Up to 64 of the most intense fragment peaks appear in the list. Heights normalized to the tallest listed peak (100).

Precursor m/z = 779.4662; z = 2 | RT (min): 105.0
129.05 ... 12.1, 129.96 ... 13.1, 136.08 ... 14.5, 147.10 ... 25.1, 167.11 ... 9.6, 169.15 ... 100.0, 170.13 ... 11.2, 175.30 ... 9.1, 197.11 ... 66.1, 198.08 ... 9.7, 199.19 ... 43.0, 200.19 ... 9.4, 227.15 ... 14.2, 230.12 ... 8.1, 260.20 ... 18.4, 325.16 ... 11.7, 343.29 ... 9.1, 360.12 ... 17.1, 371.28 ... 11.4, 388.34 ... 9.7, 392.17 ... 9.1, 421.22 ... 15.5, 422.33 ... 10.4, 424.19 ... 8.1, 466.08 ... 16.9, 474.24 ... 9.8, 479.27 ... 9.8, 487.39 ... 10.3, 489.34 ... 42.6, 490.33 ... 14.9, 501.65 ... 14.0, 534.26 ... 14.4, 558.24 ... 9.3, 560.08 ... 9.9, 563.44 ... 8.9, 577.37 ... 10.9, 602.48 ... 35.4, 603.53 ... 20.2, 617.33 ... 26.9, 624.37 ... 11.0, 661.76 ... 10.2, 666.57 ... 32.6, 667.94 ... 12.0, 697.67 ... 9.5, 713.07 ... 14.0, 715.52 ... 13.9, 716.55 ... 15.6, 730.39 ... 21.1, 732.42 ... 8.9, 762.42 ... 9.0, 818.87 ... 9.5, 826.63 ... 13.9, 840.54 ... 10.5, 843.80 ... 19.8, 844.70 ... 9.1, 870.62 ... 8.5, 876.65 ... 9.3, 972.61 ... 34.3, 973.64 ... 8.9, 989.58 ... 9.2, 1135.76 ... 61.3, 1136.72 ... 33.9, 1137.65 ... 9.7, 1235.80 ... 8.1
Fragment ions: 147.10 -> y_1 +K; 260.20 -> y_2 +L; 388.34 -> y_3 +Q; 489.34 -> y_4 +T; 602.48 -> y_5 +L; 972.61 -> y_8 +EQI; 1135.76 -> y_9 +Y; 666.57 -> y_11^2+ +PV; 227.15 -> b_2 +LL; 129.05 -> y_1-18; 371.28 -> y_3-17; 199.19 -> a_2; 715.52 -> y_6 or b_6; 826.63 -> y_7-17 or b_7-17; 136.08 -> imm(Y); 490.33 -> y_4 isotope; 973.64 -> y_8 isotope; 1136.72 -> y_9 isotope
Rank 1: LLPVYEQILTQLK
Certainty: 0.99
Elemental formula: C74H124N16O20 | Theoretical neutral mass: 1556.9178 Da | Matched intensity: 39% | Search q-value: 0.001 | Taxon: Fusarium oxysporum | Measured neutral mass: 1556.918 Da

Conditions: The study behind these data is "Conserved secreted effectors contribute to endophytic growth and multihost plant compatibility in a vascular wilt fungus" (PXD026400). The sample was obtained from Fusarium oxysporum f. sp. lycopersici 4287. The sample: strain: 4287; extract: secreted proteins, 3 kDa cutoff concentrate, in-gel trypsin digest. Protein cleavage by trypsin. Mass spectrometer used: LTQ Orbitrap Elite. Expect fragment mass errors of up to 0.5 m/z.